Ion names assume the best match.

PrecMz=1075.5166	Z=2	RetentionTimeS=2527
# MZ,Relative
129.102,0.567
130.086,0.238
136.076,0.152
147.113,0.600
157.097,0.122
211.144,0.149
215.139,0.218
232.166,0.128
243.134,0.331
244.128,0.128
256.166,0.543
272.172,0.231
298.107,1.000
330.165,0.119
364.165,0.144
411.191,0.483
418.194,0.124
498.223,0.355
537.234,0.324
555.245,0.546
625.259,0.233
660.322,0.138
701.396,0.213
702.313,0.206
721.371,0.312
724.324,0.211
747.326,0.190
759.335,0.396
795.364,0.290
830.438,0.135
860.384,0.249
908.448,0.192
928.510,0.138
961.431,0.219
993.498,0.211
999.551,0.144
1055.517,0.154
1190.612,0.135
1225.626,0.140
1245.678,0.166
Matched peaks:
y(1)+ +K	147.113
y(2)+ +C[+47.9847]	298.107
y(3)+ +L	411.191
y(4)+ +S	498.223
y(5)+ +G	555.245
y(6)+ +F	702.313
y(7)+ +G	759.335
y(8)+ +T	860.384
y(9)+ +T	961.431
b(2)+ +IE	243.134
b(3)+ +S	330.165
b(6)+ +SDK	660.322
y(1)-H2O+	129.102
y(1)-NH3+	130.086
y(5)-H2O+	537.234
a(2)+	215.139
internal-GV	157.097
internal-PI	211.144
internal-DK	244.128
internal-SSDK	418.194
imm(Y)	136.076
Match: IESSDKPIYGVTTGFGSLC[+47.9847]K
Confidence: good, 90%
Modified residues: trioxidation on C19; Chemical formula: C93H148N22O34S; Mass error: -2.9 ppm; Observed mass: 2149.019 Da; Stretches of unproven order: I1-E2, S4-K6, P7-V11

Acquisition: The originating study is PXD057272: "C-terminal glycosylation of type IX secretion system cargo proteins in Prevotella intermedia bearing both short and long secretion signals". Derived from Prevotella intermedia ATCC 25611 = DSM 20706. Sample details: strain: ATCC 25611; medium: brain-heart infusion and tryptic soy broth with hemin, vitamin K and cysteine; time: 24 h growth. Digestion enzyme: trypsin. Data were collected on Orbitrap Fusion Lumos.